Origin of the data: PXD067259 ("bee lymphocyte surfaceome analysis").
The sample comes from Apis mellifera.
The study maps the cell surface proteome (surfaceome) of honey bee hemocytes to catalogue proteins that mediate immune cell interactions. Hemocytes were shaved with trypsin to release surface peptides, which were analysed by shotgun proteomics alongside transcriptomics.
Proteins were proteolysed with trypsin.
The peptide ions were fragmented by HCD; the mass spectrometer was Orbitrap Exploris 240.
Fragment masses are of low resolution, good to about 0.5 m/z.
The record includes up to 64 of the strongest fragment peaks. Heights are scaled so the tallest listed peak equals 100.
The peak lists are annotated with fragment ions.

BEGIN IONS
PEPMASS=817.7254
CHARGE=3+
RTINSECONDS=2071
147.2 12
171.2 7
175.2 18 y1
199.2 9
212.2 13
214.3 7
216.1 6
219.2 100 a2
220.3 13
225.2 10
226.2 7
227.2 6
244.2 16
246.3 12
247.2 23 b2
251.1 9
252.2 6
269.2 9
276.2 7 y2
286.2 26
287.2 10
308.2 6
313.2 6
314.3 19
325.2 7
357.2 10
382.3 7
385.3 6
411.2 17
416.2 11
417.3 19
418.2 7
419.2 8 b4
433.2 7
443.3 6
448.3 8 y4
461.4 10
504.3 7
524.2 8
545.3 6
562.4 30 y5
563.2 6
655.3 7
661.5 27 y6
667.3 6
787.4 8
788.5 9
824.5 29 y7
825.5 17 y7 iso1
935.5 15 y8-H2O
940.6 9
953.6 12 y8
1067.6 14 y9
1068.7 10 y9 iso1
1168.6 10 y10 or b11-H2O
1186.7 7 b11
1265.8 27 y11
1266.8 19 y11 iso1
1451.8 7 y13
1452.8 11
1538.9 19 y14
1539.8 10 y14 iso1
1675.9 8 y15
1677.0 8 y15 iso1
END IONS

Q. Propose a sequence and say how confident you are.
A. FVDGLMIHSGEPTNEYVNTATR (0.99)

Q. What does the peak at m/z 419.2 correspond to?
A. The ion at m/z 419.2 is b4, corresponding to the first 4 residues (FVDG), charge 1+.

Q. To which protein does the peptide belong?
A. 40S ribosomal protein S3 (551330, A0A7M7TFN6), residues 154 to 175.

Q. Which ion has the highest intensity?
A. What appears at m/z 219.2 is a2, namely the first 2 residues (FV), charge 1+, minus CO.

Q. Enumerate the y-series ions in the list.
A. y1, y2, y4, y5, y6, y7, y8, y9, y11, y13, y14 and y15.